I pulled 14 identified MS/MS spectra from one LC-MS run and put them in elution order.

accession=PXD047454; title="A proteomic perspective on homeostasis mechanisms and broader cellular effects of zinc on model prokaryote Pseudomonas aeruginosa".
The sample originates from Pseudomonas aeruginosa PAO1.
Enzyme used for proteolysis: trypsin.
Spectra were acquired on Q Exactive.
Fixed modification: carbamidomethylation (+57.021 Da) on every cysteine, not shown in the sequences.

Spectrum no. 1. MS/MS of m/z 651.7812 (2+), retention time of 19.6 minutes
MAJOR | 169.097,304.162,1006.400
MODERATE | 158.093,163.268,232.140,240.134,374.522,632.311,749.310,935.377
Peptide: GAPAAADASGDDER
Estimated confidence: 0.90
Competing matches: none
Monoisotopic mass: 1301.5484 Da
Intensity explained: 79%
Cleavages seen: 4 of 13
Protein match: POTRA domain-containing protein (PA2463, Q9I119)
What each peak is:
158.09,y1-NH3
169.10,int. AP
240.13,int. APA
304.16,y2
749.31,y7
935.38,y9
1006.40,y10

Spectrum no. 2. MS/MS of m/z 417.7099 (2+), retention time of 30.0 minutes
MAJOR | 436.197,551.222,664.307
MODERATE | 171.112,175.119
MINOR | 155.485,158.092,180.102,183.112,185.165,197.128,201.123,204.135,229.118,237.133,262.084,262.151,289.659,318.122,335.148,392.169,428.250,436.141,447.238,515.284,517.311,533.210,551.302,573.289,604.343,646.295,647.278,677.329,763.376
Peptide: AVLDTCR
Estimated confidence: 0.99
Competing matches: none
Monoisotopic mass: 833.4065 Da
Intensity explained: 83%
Cleavages seen: 6 of 6
Protein match: Cysteine desulfurase IscS (iscS, Q9HXI8)
What each peak is:
158.09,y1-NH3
171.11,b2
175.12,y1
201.12,int. LD-CO
229.12,int. LD
262.08,int. TC
318.12,y2-NH3
335.15,y2
436.20,y3
533.21,y4-H2O
551.22,y4
646.30,y5-H2O
647.28,y5-NH3
664.31,y5
763.38,y6

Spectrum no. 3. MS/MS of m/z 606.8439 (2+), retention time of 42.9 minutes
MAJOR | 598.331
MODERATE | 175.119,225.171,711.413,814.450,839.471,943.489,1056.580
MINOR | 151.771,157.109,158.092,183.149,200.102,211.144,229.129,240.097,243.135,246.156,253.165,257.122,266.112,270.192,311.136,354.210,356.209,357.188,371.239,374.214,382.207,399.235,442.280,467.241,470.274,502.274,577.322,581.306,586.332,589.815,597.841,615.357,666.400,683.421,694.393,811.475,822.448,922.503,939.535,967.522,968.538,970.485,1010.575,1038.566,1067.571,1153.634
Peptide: RLEAQLQQAR
Estimated confidence: 0.99
Competing matches: none
Monoisotopic mass: 1211.6735 Da
Intensity explained: 84%
Cleavages seen: 9 of 9
Protein match: Resistance-Nodulation-Cell Division (RND) multidrug efflux membrane fusion protein MexE (mexE, Q9I0Y9)
What each peak is:
157.11,y1-H2O
158.09,y1-NH3
175.12,y1
200.10,int. AQ
229.13,y2-NH3
243.14,int. LE
246.16,y2
253.17,b2-NH3
257.12,int. QQ
270.19,b2
356.21,b6 2+
357.19,y3-NH3
371.24,a3
374.21,y3
382.21,b3-NH3
399.24,b3
442.28,a4
470.27,b4
502.27,y4
581.31,b5-NH3
597.84,parent-H2O 2+
598.33,b5
615.36,y5
683.42,a6
694.39,b6-NH3
711.41,b6
811.48,a7
814.45,y7
822.45,b7-NH3
839.47,b7
939.54,a8
943.49,y8
967.52,b8
1010.58,a9
1038.57,b9
1056.58,y9

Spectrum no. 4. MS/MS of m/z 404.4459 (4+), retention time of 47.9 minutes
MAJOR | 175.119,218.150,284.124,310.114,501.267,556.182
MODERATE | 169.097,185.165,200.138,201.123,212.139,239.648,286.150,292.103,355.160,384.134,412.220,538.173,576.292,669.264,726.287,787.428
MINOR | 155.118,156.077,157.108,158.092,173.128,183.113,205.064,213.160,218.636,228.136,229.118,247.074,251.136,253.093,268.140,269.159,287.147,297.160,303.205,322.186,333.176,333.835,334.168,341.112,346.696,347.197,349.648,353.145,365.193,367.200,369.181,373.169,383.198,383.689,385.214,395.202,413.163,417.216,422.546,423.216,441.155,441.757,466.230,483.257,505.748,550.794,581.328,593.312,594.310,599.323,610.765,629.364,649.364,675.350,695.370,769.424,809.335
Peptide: IGDHMDIGM[Oxidation]KPADAK
Estimated confidence: 0.90
Competing matches: none
Monoisotopic mass: 1613.7542 Da
Intensity explained: 44%
Cleavages seen: 6 of 14
Protein match: Probable cytochrome c1 (PA4429, Q9HVY6)
What each peak is:
200.14,y2-H2O
201.12,y2-NH3
218.15,y2
251.14,y5 2+
284.12,int. PAD
310.11,int. GDH
333.18,y3
355.16,int. PADA
384.13,int. DHM
385.21,y8-CH4SO 2+
412.22,int. KPAD
417.22,y8 2+
441.16,int. GDHM
483.26,y5-H2O
501.27,y5
629.36,y6
669.26,b6
769.42,y8-CH4SO

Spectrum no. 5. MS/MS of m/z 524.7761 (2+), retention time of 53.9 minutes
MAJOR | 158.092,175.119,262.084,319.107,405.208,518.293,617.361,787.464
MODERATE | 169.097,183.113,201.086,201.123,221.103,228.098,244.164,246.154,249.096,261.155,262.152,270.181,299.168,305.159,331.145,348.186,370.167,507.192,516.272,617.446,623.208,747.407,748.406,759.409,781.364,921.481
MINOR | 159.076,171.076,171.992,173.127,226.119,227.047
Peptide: TCGIVLGSNK
Estimated confidence: 0.99
Competing matches: none
Monoisotopic mass: 1047.5383 Da
Intensity explained: 42%
Cleavages seen: 7 of 9
Protein match: Chemotaxis protein methyltransferase 1 (cheR1, O87131)
What each peak is:
261.16,y2
262.08,b2
270.18,int. GIV
319.11,b3
331.15,int. CGI
348.19,y3
405.21,y4
518.29,y5
617.36,y6
787.46,y8

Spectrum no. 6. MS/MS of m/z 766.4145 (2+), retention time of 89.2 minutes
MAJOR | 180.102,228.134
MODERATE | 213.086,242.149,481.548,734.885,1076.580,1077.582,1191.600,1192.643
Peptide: INIDSNALYRQPK
Estimated confidence: 0.90
Competing matches: none
Monoisotopic mass: 1530.8154 Da
Intensity explained: 49%
Cleavages seen: 3 of 12
Protein match: Succinate--CoA ligase [ADP-forming] subunit beta (sucC, P53593)
What each peak is:
228.13,b2
1076.58,y9
1077.58,y9 iso1
1191.60,y10

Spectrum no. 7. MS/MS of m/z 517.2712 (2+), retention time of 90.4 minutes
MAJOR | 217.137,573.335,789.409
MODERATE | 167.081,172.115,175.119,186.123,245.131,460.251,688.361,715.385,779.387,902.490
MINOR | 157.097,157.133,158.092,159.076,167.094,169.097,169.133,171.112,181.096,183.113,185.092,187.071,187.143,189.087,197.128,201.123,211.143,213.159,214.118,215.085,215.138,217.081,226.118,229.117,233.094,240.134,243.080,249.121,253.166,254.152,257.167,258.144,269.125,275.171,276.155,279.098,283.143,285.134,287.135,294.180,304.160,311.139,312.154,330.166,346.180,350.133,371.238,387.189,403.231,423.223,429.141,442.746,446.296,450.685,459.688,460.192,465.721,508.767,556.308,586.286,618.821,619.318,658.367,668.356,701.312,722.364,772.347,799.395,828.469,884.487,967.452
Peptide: MLTDLGVER
Estimated confidence: 0.99
Competing matches: none
Monoisotopic mass: 1032.5274 Da
Intensity explained: 62%
Cleavages seen: 8 of 8
Protein match: Na(+)-translocating NADH-quinone reductase subunit F (nqrF, Q9HZL1)
What each peak is:
157.10,int. GV
158.09,y1-NH3
171.11,int. LG
175.12,y1
187.14,int. LT-CO
189.09,int. TD-CO
197.13,int. LT-H2O
201.12,int. DL-CO
215.14,int. LT
217.08,int. TD
217.14,a2
229.12,int. DL
245.13,b2
287.14,y2-NH3
304.16,y2
312.15,int. LTD-H2O
330.17,int. LTD
346.18,b3
387.19,int. TDLG
403.23,y3
442.75,y8-H2O 2+
460.25,y4
556.31,y5-NH3
573.34,y5
688.36,y6
789.41,y7
884.49,y8-H2O
902.49,y8

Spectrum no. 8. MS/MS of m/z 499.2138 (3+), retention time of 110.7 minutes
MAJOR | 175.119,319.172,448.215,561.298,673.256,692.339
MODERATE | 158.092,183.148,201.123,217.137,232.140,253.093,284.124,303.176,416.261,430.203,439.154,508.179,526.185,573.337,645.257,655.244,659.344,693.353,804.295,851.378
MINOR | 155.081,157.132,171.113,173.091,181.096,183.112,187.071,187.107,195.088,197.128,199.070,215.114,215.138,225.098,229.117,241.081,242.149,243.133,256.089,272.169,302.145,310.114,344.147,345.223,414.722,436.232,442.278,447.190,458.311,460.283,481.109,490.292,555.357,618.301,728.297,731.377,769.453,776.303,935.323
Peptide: DHGESFMMLESGR
Estimated confidence: 0.99
Competing matches: none
Monoisotopic mass: 1494.6231 Da
Intensity explained: 68%
Cleavages seen: 11 of 12
Protein match: L-glutamate/L-aspartate-binding protein (PA1342, Q9I402)
What each peak is:
158.09,y1-NH3
175.12,y1
187.07,int. GE
195.09,int. HG
215.11,y2-NH3
215.14,int. LE-CO
225.10,a2
232.14,y2
243.13,int. LE
253.09,b2
302.15,y3-NH3
310.11,b3
319.17,y3
430.20,y4-H2O
439.15,b4
448.22,y4
508.18,b5-H2O
526.19,b5
561.30,y5
645.26,a6
655.24,b6-H2O
673.26,b6
692.34,y6
776.30,a7
804.30,b7

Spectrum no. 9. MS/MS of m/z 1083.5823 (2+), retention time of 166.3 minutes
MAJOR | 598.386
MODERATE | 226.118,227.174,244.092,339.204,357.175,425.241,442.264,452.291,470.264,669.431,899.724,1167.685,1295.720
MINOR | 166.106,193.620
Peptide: AGDILLCQGAGDVGGLAPQLIK
Estimated confidence: 0.90
Competing matches: none
Monoisotopic mass: 2165.1514 Da
Intensity explained: 84%
Cleavages seen: 7 of 21
Protein match: UDP-N-acetylmuramate--L-alanine ligase (murC, Q9HW02)
What each peak is:
226.12,int. PQ
227.17,int. IL
244.09,b3
339.20,int. PQL
357.18,b4
442.26,a5
470.26,b5
598.39,y5
669.43,y6
1167.69,y12
1295.72,y14

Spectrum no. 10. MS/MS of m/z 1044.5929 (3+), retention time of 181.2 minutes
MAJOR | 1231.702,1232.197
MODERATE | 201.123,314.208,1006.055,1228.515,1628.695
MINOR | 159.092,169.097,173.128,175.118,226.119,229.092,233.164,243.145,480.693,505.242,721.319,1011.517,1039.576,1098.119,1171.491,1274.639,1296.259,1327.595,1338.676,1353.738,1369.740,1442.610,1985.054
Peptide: SLLNNKPAVAIPIFQRPGSNAIEISNLVR
Estimated confidence: 0.90
Competing matches: none
Monoisotopic mass: 3130.7615 Da
Intensity explained: 68%
Cleavages seen: 7 of 28
Protein match: Efflux pump membrane transporter (mexF, Q9I0Y8)
What each peak is:
173.13,a2
175.12,y1
201.12,b2
314.21,b3
1006.06,y18 2+
1098.12,y20 2+
1231.70,y23 2+
1232.20,y23 2+ iso1
1369.74,y13

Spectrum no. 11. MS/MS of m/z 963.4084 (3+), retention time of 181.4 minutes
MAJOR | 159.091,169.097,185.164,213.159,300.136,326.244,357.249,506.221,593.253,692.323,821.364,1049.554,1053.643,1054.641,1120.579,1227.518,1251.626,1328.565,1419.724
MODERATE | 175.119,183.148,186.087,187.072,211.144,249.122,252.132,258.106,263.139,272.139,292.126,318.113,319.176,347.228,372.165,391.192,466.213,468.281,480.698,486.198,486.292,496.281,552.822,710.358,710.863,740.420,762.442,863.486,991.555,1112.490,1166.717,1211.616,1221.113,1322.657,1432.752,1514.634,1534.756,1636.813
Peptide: ESAGEETEGLGQWWTDYQEVSDSER
Estimated confidence: 0.90
Competing matches: none
Monoisotopic mass: 2887.2057 Da
Intensity explained: 32%
Cleavages seen: 10 of 24
Protein match: Poly(A) polymerase I (pcnB, Q9HV72)
What each peak is:
159.09,imm W
175.12,y1
258.11,int. AGE
372.17,int. GQW
391.19,y3
466.21,y8-H2O 2+
506.22,y4
593.25,y5
692.32,y6
821.36,y7
1112.49,y9
1227.52,y10
1328.57,y11
1514.63,y12
Apparently also in the isolation window: VILVNSNPATIMTDPAMADATYIEPIK (3+, m/z 963.49): b2 213.16, b3 326.24, y3 357.25, y4 486.29, y6 762.44, y7 863.49, y9 1049.55, y11 1251.63, y13 1419.72, y14 1534.76

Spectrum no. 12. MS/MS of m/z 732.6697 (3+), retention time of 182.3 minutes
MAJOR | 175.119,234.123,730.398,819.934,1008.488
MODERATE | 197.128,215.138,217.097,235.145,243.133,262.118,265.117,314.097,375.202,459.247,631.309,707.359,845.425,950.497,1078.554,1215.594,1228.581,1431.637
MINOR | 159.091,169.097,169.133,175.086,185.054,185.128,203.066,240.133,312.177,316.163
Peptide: NFLEYVDSGYYDGTLFHR
Estimated confidence: 0.99
Competing matches: none
Monoisotopic mass: 2194.9960 Da
Intensity explained: 63%
Cleavages seen: 9 of 17
Protein match: Peptidyl-prolyl cis-trans isomerase A (ppiA, Q59641)
What each peak is:
175.12,y1
185.05,int. DS-H2O
197.13,int. TL-H2O
203.07,int. DS
215.14,int. TL
234.12,a2
243.13,int. LE
262.12,b2
312.18,y2
375.20,b3
459.25,y3
730.40,y6
845.43,y7
1008.49,y8
1228.58,y10

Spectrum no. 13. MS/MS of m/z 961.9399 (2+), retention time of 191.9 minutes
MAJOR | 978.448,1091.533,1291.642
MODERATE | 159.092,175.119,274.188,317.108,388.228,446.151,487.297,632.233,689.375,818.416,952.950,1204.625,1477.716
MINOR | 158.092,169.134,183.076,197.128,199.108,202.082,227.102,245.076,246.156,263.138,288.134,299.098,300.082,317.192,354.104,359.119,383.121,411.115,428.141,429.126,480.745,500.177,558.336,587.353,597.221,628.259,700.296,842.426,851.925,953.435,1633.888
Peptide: SNDEWSILCEMAVAAAR
Estimated confidence: 0.99
Competing matches: none
Monoisotopic mass: 1921.8662 Da
Intensity explained: 82%
Cleavages seen: 15 of 16
Protein match: Beta-ketodecanoyl-[acyl-carrier-protein] synthase (PA3286, Q9HYV7)
What each peak is:
158.09,y1-NH3
159.09,imm W
175.12,y1
202.08,b2
245.08,int. DE
246.16,y2
299.10,b3-H2O
300.08,b3-NH3
317.11,b3
317.19,y3
359.12,int. NDE
388.23,y4
428.14,b4-H2O
429.13,b4-NH3
446.15,b4
487.30,y5
558.34,y6
632.23,b5
689.38,y7
818.42,y8
978.45,y9
1091.53,y10
1204.63,y11
1291.64,y12
1477.72,y13

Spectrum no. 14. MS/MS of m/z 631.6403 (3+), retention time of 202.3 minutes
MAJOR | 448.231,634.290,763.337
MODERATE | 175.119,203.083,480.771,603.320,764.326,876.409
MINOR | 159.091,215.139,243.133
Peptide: TSLAMVVADELEADWSR
Estimated confidence: 0.90
Competing matches: none
Monoisotopic mass: 1891.8986 Da
Intensity explained: 89%
Cleavages seen: 6 of 16
Protein match: Probable aldehyde dehydrogenase (PA2378, Q9I1A1)
What each peak is:
159.09,imm W
175.12,y1
215.14,int. EL-CO
243.13,int. EL
448.23,y3
603.32,b6
634.29,y5
763.34,y6
876.41,y7